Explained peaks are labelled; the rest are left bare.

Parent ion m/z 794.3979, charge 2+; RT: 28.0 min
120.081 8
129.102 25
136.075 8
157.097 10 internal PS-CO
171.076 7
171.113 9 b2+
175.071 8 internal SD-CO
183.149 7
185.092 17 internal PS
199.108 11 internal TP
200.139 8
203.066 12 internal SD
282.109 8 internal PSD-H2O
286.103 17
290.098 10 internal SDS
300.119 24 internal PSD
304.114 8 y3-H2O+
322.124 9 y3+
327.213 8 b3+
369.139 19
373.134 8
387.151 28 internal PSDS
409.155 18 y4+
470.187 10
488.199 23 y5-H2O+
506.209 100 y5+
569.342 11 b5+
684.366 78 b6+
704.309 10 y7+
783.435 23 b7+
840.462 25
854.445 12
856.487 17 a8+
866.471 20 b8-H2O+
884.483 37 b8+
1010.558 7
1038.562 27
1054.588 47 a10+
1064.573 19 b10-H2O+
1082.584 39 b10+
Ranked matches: {"IGRIEDVTPTPSDST": 0.99}
Mods: none | Molecular formula: C66H110N18O27 | Theoretical neutral mass: 1586.7788 Da | Error: +1.6 ppm | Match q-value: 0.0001 | Termini: one end was not made by the enzyme | Residues whose order the peaks leave open: I1-G2, I4-E5, P9-T10, D13-T15

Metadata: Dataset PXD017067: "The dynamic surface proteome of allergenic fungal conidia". Conditions of this sample: organism: Alternaria alternata; material: resting conidia. Digestion: trypsin. These spectra were measured on Q Exactive.